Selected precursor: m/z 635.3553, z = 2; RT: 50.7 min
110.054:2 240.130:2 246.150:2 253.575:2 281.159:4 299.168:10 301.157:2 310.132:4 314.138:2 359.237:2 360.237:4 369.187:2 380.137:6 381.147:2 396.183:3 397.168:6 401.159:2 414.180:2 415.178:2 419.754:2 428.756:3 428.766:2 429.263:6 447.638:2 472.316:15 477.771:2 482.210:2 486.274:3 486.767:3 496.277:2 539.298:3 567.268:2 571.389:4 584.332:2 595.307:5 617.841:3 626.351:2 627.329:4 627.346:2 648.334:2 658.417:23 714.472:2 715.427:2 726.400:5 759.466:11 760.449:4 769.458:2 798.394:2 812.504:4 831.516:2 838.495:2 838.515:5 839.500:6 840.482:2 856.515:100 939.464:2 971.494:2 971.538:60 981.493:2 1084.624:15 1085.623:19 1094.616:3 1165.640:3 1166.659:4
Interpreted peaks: 246.150 y2; 359.237 y3; 472.316 y4; 571.389 y5; 658.417 y6; 759.466 y7; 856.515 y8; 428.766 y8²⁺; 971.538 y9; 486.274 y9²⁺; 1084.624 y10; 299.168 b3; 798.394 b8; 838.515 y8-H2O; 839.500 y8-NH3; 419.754 y8-H2O²⁺; 281.159 b3-H2O; 396.183 b4-H2O; 397.168 b4-NH3; 626.351 p-H2O²⁺; 401.159 int. DPTS; 1085.623 y10 iso1
Candidates, best first: {"NALDPTSVLLAR": 0.99}
Modifications: none
Formula: C55H96N16O18
Share of listed intensity explained: 72%
Precursor neutral mass: 1268.696 Da

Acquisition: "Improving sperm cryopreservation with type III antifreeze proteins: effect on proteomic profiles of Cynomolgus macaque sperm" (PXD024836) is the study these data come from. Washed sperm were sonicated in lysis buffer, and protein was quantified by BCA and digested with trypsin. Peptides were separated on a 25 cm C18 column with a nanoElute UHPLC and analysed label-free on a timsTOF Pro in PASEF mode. Experimental condition: organism: Macaca fascicularis; material: sperm. Digestion of the proteins employed trypsin. Source instrument: timsTOF Pro.